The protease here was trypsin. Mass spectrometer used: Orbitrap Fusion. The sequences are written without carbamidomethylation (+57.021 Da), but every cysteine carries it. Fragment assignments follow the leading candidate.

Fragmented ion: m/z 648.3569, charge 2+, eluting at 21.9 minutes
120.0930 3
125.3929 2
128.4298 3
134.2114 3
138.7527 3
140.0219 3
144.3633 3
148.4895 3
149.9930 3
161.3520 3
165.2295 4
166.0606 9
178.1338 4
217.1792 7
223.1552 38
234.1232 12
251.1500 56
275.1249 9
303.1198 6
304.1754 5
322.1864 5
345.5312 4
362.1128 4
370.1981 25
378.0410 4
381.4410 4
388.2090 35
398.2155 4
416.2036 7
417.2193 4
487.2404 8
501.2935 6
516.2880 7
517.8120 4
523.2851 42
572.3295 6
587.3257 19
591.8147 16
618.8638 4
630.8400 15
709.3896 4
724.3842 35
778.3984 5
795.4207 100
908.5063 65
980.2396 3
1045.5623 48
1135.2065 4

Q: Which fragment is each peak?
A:
y3 +QNR 417.2193
y4 +V 516.2880
y5 +A 587.3257
y6 +H 724.3842
y7 +A 795.4207
y7++ 398.2155
y8 +I 908.5063
y9 +H 1045.5623
y9++ 523.2851
y10++ +H 591.8147
b2 +LH 251.1500
b3 +H 388.2090
b4 +I 501.2935
b5 +A 572.3295
b6 +H 709.3896
y7-NH3 778.3984
b3-H2O 370.1981
a2 223.1552
int HH 275.1249
int HIA 322.1864

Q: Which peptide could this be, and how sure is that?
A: LHHIAHAVQNR (confident)

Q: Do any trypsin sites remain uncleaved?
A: Zero missed sites.

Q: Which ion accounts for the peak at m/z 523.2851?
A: What appears at m/z 523.2851 is y9++, namely the last 9 residues (HIAHAVQNR), charge 2+.